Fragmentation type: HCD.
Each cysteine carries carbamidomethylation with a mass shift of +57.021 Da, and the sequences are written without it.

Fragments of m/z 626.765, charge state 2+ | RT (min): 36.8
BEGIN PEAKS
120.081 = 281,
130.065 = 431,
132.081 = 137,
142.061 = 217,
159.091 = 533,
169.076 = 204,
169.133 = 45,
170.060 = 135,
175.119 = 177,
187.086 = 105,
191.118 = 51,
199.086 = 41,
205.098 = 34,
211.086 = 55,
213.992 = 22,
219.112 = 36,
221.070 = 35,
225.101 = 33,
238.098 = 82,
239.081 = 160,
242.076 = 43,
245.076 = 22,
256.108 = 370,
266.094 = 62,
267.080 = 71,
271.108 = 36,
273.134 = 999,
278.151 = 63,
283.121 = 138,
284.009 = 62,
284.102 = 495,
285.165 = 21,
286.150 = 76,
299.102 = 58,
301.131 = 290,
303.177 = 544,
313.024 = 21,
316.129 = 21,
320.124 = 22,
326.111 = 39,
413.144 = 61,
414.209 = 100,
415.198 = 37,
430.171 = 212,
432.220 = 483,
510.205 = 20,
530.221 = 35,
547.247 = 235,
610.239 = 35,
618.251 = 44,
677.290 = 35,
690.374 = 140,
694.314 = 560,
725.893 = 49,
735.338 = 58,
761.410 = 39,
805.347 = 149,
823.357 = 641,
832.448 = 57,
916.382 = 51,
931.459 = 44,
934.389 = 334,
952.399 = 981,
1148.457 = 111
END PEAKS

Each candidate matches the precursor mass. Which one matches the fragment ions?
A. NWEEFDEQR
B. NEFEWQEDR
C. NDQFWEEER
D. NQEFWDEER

A; NWEEFDEQR.

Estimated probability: 0.99
Assignments:
273.134,a2
952.399,y7
823.357,y6
694.314,y5
303.177,y2
159.091,immonium W
284.102,b2-NH3
432.220,y3
934.389,y7-H2O
301.131,b2
120.081,immonium F
547.247,y4
430.171,b3
175.119,y1
805.347,y6-H2O
283.121,b2-H2O
414.209,y3-H2O
286.150,y2-NH3
413.144,b3-NH3
618.251,p-NH3++
415.198,y3-NH3
677.290,y5-NH3
530.221,y4-NH3
245.076,internal-DE
316.129,internal-WE
285.165,y2-H2O